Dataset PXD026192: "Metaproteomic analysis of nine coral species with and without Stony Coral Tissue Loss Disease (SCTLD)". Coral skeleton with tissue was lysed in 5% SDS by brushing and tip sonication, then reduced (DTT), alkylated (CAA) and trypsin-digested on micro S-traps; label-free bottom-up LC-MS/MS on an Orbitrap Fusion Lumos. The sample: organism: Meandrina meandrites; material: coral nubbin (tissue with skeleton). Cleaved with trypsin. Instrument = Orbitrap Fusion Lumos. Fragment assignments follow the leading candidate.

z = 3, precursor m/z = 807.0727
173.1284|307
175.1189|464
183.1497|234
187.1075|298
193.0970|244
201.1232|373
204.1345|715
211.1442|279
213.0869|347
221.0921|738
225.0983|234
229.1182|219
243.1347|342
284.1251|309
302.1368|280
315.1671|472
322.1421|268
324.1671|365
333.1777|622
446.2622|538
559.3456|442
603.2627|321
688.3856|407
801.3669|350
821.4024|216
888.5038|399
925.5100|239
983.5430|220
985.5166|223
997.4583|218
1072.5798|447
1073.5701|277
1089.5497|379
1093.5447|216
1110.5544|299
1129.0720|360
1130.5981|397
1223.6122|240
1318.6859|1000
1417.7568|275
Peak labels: 204.1345 -> y2, 333.1777 -> y3, 446.2622 -> y4, 559.3456 -> y5, 688.3856 -> y6, 888.5038 -> y8, 1130.5981 -> y12, 1318.6859 -> y14, 1417.7568 -> y15, 221.0921 -> b2, 322.1421 -> b3, 187.1075 -> y2-NH3, 315.1671 -> y3-H2O, 193.0970 -> a2, 173.1284 -> int SL-CO, 201.1232 -> int SL, 225.0983 -> int SH, 229.1182 -> int DL, 243.1347 -> int LE, 324.1671 -> int VSH
Proposed peptides:
1. YGTEDLVSHVSTGGGASLELLEGK | very high
Monoisotopic mass: 2418.1914 Da | Matched intensity: 59% | Neutral mass: 2418.196 Da